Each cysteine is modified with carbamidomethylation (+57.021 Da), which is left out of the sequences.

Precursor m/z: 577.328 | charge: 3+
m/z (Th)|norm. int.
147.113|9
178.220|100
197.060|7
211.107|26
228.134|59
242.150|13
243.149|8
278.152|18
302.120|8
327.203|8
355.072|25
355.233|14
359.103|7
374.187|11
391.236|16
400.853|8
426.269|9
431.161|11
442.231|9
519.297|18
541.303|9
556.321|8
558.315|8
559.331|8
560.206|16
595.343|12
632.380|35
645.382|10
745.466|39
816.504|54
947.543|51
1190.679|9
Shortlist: {"VQVDVK[+114.0429]MAILQIMK": "99%"}
Chemical formula: C76H136N20O21S2
Monoisotopic mass: 1728.9630 Da
Bonds covered: 12 of 13
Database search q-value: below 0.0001
Protein: Transcription intermediary factor 1-beta (TRIM28, Q13263)
Protein's organism: Homo sapiens
Identified fragments: [(147.113, "y1"), (211.107, "b2-NH3"), (228.134, "b2"), (242.150, "internal LQ"), (278.152, "y2"), (327.203, "b3"), (355.233, "internal ILQ"), (374.187, "internal K[+114.0429]M"), (391.236, "y3"), (426.269, "internal AILQ"), (442.231, "b4"), (519.297, "y4"), (541.303, "b5"), (595.343, "y9++"), (632.380, "y5"), (745.466, "y6"), (816.504, "y7"), (947.543, "y8")]

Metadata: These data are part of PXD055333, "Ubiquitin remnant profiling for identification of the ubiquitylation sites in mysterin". The sample was prepared from Homo sapiens. HEK293T lysates trypsin-digested; K-ε-GG ubiquitin remnant peptides enriched (PTMScan kit); EASY-nLC 1200 C18 120-min gradient; Orbitrap Fusion Lumos DDA, HCD 30%. Sample conditions: strain: HEK293T; material: cells; genotype: mysterin RING finger mutant (H4014N) overexpression; extract: K-ε-GG ubiquitin remnant peptide enrichment. Protein cleavage by trypsin. Instrument: Orbitrap Fusion Lumos, HCD.